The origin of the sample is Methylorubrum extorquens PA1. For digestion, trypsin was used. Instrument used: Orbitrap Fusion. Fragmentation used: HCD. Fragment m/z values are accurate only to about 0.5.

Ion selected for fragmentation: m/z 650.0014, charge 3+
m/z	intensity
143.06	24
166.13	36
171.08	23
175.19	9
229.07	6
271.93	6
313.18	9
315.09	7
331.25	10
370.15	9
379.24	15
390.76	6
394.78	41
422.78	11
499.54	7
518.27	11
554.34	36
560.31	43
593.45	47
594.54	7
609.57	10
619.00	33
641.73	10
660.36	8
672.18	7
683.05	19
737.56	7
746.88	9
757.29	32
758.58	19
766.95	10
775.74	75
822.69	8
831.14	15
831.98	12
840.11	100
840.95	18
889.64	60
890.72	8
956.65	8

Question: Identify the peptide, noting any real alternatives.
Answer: GLVEGQKVSFDVENDRR - secure, 99%

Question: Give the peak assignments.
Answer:
143.06 a2
166.13 y2^2
171.08 b2
175.19 y1
313.18 y2-H2O
331.25 y2
394.78 y6^2
560.31 y4
593.45 y15^3
619.00 y10^2
672.18 y5-NH3
683.05 y11^2
746.88 y12^2
775.74 y13^2
831.14 y14-H2O^2
840.11 y14^2
889.64 y15^2

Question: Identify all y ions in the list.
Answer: y1, y2, y4, y6, y10, y11, y12, y13, y14 and y15.

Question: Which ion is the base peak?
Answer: The signal at m/z 840.11 is annotated y14^2: the last 14 residues (EGQKVSFDVENDRR), charge 2+.